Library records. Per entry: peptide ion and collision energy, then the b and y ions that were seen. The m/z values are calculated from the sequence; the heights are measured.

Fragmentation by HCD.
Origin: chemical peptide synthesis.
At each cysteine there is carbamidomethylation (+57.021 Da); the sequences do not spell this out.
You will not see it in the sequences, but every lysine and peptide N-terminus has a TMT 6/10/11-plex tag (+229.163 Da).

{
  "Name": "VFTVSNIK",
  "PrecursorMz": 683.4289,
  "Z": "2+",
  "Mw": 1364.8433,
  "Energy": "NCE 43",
  "mz_values": [329.2386,376.2757,476.3070,489.3598,577.3547,603.4027,676.4232,690.4348,763.4551,789.5032,877.4981,890.5508,990.5822,1037.6193],
  "intensity_values": [100,66,39,20,41,14,15,28,12,10,14,9,4,13],
  "ann": ["b1","y1","b2","y2","b3","y3","b4","y4","b5","y5","b6","y6","b7","y7"]
}

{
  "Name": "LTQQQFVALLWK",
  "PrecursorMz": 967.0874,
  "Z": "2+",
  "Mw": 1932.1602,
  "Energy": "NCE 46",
  "mz_values": [343.2543,376.2757,444.3019,562.3550,572.3605,675.4391,700.4191,788.5232,828.4777,859.5603,975.5461,1074.6145,1145.6516,1258.7357],
  "intensity_values": [100,71,64,55,64,20,61,7,74,8,41,21,13,2],
  "ann": ["b1","y1","b2","y2","b3","y3","b4","y4","b5","y5","b6","b7","b8","b9"]
}

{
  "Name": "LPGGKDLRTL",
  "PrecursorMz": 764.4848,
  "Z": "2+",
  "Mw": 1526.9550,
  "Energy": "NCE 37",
  "mz_values": [233.1496,343.2543,389.2507,440.3070,497.3285,502.3347,513.8210,570.3631,593.3613,617.3617,648.4136,698.9374,1026.6348,1031.6411,1088.6625,1139.7189,1185.7153],
  "intensity_values": [2,85,12,2,1,100,8,1,38,2,10,3,34,2,3,1,68],
  "ann": ["y2","b1","y3","b2","b3","y4","b6^2+","b7^2+","y9^2+","y5","b8^2+","b9^2+","b6","y7","y8","b7","y9"]
}

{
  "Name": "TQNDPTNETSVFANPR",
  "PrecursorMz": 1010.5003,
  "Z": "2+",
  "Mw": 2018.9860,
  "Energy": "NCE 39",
  "mz_values": [175.1190,272.1717,331.2179,386.2146,457.2518,459.2765,573.3194,604.3202,688.3463,703.3886,790.4206,886.4468,891.4683,1000.4897,1020.5109,1134.5538,1332.6543],
  "intensity_values": [9,26,23,4,7,16,12,7,100,5,4,4,12,8,4,5,42],
  "ann": ["y1","y2","b1","y3","y4","b2","b3","y5","b4","y6","y7","b6","y8","b7","y9","y10","y12"]
}

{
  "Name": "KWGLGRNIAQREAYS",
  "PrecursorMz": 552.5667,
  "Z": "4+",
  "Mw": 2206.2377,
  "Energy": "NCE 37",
  "mz_values": [106.0499,269.1132,294.2177,386.2500,387.2574,415.7681,424.2643,461.9590,472.3101,485.6381,500.8208,528.3243,580.3580,587.4281,625.2940,632.8233,717.8760,753.3526,810.9157,824.3897,937.4738,1051.5167],
  "intensity_values": [62,67,100,90,29,67,38,29,67,67,38,76,14,14,19,19,48,38,71,100,43,52],
  "ann": ["y1","y2","b1^2+","b6^3+","b2^2+","b3^2+","b7^3+","b8^3+","b4^2+","b9^3+","b5^2+","b10^3+","b11^3+","b1","y5","y11^2+","y13^2+","y6","y14^2+","y7","y8","y9"]
}

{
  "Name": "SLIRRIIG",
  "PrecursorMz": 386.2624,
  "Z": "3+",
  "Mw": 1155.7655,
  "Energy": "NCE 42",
  "mz_values": [189.1234,307.7085,317.2022,350.2394,364.2505,420.7925,428.2899,430.2863,458.3085,543.3704,614.4097,699.4715],
  "intensity_values": [12,3,100,19,10,5,6,77,13,19,2,10],
  "ann": ["y2","y5^2+","b1","b4^2+","y6^2+","y7^2+","b5^2+","b2","y4","b3","y5","b4"]
}

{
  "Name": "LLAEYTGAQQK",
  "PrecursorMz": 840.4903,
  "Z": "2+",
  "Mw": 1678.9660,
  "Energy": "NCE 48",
  "mz_values": [343.2543,376.2757,456.3383,504.3343,527.3754,632.3929,656.4180,703.4300,760.4515,819.4814,920.5291,977.5505],
  "intensity_values": [100,25,60,14,30,6,35,4,6,8,3,7],
  "ann": ["b1","y1","b2","y2","b3","y3","b4","y4","y5","b5","b6","b7"]
}

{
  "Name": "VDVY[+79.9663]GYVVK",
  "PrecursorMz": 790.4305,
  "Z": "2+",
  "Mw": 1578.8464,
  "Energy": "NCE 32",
  "mz_values": [329.2386,376.2757,444.2656,475.3441,543.3340,574.4125,737.4759,786.3636,794.4974,843.3851,1006.4484,1037.5270,1105.5168,1136.5955,1204.5852,1251.6223],
  "intensity_values": [66,100,97,42,21,15,6,9,13,4,8,8,12,14,11,14],
  "ann": ["b1","y1","b2","y2","b3","y3","y4","b4","y5","b5","b6","y6","b7","y7","b8","y8"]
}

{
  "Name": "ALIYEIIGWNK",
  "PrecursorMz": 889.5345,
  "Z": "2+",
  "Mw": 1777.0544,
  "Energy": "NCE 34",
  "mz_values": [301.2073,376.2757,414.2914,490.3187,527.3754,676.3979,690.4388,733.4194,819.4814,846.5035,932.5654,959.5876,1045.6495,1088.6301,1102.6710,1251.6935,1364.7776],
  "intensity_values": [62,48,100,32,98,35,27,97,86,68,70,29,40,31,20,44,25],
  "ann": ["b1","y1","b2","y2","b3","y3","b4","y4","b5","y5","b6","y6","b7","y7","b8","y8","y9"]
}